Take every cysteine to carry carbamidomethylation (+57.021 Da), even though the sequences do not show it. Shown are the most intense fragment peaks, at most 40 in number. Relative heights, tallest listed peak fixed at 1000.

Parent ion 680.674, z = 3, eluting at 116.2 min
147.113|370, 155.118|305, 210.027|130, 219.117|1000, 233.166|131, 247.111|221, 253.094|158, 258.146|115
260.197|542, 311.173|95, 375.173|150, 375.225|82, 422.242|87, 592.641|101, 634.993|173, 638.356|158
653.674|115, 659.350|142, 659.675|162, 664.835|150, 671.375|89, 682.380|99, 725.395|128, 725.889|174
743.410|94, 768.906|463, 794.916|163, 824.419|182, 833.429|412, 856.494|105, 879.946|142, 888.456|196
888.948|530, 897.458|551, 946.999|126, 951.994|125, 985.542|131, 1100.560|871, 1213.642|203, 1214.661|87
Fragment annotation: 147.113 = y1+, 422.242 = y3+, 638.356 = y11++, 725.395 = y13++, 768.906 = y14++, 833.429 = y15++, 897.458 = y16++, 946.999 = y17++, 247.111 = b2+, 375.173 = b3+, 258.146 = y2-NH3+, 824.419 = y15-H2O++, 888.456 = y16-H2O++, 888.948 = y16-NH3++, 311.173 = b3-CH4SO+, 219.117 = a2+
Leading candidate: M[+15.9949]VQESSSGGLLDRELFQK
Reliability: 90%
Other contenders: none
Mods: oxidation on M1; Chemical formula: C86H142N24O31S; Monoisotopic mass: 2038.9994 Da; Share of listed intensity explained: 52%; From protein: Glutaminase liver isoform, mitochondrial (Gls2, Q571F8); Protein positions: 118-135; Protein's organism: Mus musculus; Observed mass: 2039.000 Da; Order not fixed by the main ion series: G8-L15, F16-Q17
Apparently also in the isolation window: STIGRDLIEDLK [z=2] - 260.197 = y2+, 375.225 = y3+, 743.410 = b7+, 856.494 = b8+, 1100.560 = b10+, 1213.642 = b11+

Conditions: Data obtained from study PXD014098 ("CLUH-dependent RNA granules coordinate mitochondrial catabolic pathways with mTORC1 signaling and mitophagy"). The sample derives from Mus musculus. The sample: material: primary hepatocytes; genotype: liver-specific Cluh knockout. Protease: trypsin. Spectra from Q Exactive, fragmentation method HCD.